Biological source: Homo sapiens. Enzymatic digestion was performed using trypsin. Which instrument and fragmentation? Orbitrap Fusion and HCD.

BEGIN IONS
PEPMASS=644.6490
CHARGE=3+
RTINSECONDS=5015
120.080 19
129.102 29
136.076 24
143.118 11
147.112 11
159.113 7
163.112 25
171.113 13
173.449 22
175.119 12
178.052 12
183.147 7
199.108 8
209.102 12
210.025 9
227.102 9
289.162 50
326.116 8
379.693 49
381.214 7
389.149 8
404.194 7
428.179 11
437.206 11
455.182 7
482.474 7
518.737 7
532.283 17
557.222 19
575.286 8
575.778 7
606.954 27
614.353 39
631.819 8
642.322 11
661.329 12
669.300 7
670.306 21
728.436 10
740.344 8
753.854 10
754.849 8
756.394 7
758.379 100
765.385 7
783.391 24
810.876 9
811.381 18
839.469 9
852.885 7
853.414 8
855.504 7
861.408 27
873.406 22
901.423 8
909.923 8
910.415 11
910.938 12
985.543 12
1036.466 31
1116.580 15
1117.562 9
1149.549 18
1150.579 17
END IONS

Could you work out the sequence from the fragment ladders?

The precursor, m/z 644.6490 with charge state 3+, has neutral mass 1930.925 Da.

y ladder, read from the C-terminal end, beginning with water plus a proton (19.018):
y1 175.119: +156.101 = R
y2 289.162: +114.043 = N
y3 404.194: +115.032 = D
y4 532.283: +128.089 = K
y5 661.329: +129.046 = E
y6 758.379: +97.050 = P
y7 873.406: +115.027 = D
y8 1036.466: +163.060 = Y
y9 1149.549: +113.083 = L/I
From the last y ion up to MH+: 782.38 = an unresolved gap

Stepping through the b ions from the N-terminus, beginning from a proton (1.007):
b ion 670.306: +669.299 = an unresolved gap
b ion 783.391: +113.085 = L/I

These singly charged ions give only part of the sequence: {669.299}LLYDPEKDNR. I and L are not distinguished.

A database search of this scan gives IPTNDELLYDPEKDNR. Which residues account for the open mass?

IPTNDE accounts for the 669.299 gap (calc. 669.297).
The whole peptide comes to 1930.927 Da, against 1930.925 measured.

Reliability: confident
Fragment ions: Imm-Y at 136.076 | int. PT-CO at 171.113 | y1+ at 175.119 | a2+ at 183.147 | int. PT at 199.108 | int. PE at 227.102 | y2+ at 289.162 | y6++ at 379.693 | y3+ at 404.194 | int. PTND at 428.179 | y7++ at 437.206 | y8++ at 518.737 | y4+ at 532.283 | int. PTNDE at 557.222 | y9++ at 575.286 | y15+++ at 606.954 | y10++ at 631.819 | y5+ at 661.329 | b6+ at 670.306 | y12++ at 753.854 | y6+ at 758.379 | b7-H2O+ at 765.385 | b7+ at 783.391 | y13++ at 810.876 | y14-NH3++ at 852.885 | y14++ at 861.408 | y7+ at 873.406 | y15-NH3++ at 901.423 | y15++ at 909.923 | y8+ at 1036.466 | y9+ at 1149.549